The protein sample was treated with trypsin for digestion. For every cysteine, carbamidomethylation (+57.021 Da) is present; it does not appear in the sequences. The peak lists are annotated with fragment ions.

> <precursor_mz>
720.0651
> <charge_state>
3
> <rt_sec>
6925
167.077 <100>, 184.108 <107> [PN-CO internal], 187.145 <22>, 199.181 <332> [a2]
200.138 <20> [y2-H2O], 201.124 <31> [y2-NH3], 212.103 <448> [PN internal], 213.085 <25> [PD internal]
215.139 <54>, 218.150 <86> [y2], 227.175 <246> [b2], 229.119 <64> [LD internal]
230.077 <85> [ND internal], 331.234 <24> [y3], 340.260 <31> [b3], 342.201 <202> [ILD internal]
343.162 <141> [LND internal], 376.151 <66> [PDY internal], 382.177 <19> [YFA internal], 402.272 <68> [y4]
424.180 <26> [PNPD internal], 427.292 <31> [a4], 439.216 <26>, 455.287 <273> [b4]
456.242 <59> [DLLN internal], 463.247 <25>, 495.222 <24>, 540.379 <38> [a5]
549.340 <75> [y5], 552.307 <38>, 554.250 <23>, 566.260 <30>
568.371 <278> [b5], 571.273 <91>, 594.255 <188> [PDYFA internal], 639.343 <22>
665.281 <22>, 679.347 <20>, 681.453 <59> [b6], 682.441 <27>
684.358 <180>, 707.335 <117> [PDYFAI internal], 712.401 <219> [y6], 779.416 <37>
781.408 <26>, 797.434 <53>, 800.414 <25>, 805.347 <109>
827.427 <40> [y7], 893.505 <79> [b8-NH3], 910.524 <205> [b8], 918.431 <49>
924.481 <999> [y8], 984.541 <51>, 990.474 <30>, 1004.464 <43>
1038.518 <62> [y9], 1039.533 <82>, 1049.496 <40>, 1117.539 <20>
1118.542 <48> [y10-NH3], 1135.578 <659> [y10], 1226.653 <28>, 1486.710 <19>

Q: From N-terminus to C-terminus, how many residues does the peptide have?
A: Its length is 19 residues.

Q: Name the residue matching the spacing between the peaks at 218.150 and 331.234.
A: Gap of 113.084 observed, consistent with residue mass 113.084 for leucine or isoleucine (L/I).

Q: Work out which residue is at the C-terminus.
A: Lysine, written K.

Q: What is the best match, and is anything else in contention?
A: LILDLLNDIPNPDYFAIAK - 99%

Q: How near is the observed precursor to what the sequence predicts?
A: Taking 720.0647 as the calculated m/z, the error equals +0.6 ppm.

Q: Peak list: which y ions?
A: y2, y3, y4, y5, y6, y7, y8, y9 and y10.

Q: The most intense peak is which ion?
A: Ion y8 is the peak at m/z 924.481: the last 8 residues (PDYFAIAK), charge 1+.